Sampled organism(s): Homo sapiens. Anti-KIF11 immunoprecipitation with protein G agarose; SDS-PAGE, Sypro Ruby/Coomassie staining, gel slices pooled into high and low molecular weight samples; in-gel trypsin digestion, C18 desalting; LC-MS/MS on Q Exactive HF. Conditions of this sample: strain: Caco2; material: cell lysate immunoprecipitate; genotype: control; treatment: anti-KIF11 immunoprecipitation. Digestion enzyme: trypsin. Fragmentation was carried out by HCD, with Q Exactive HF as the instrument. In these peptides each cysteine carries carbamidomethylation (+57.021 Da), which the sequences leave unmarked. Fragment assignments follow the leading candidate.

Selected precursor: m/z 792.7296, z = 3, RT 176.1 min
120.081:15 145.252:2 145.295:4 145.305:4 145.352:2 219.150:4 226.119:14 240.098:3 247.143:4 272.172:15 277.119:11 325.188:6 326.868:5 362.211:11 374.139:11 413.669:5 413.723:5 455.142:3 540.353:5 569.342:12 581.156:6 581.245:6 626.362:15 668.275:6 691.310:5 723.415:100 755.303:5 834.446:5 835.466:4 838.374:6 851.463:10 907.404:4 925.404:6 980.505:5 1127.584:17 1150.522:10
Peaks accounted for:
272.172 y2 +PR
569.342 y5 +PSI
626.362 y6 +G
723.415 y7 +P
362.211 y7^2+
851.463 y8 +Q
980.505 y9 +E
1127.584 y10 +F
691.310 b6
838.374 b7 +F
925.404 b8 +S
1150.522 b10 +PQ
834.446 y8-NH3
907.404 b8-H2O
219.150 int(VF-CO)
226.119 int(PQ)
247.143 int(VF)
277.119 int(FE)
325.188 int(PQV)
374.139 int(PEM(+15.99))
668.275 int(PEM(+15.99)FF)
755.303 int(PEM(+15.99)FFS)
120.081 F immonium
Assignment: VAPEM(+15.99)FFSPQVFEQPGPSIPR (confidence 99%)
PTMs: oxidation on M5 | Formula: C110H162N26O31S | Bond coverage: 11 of 20 | Protein match: Actin-like protein 8 (ACTL8, Q9H568) | Position in protein: 254-274 | Organism: Homo sapiens | Residues whose order the peaks leave open: V1-F6, P9-Q10, P17-I19, P20-R21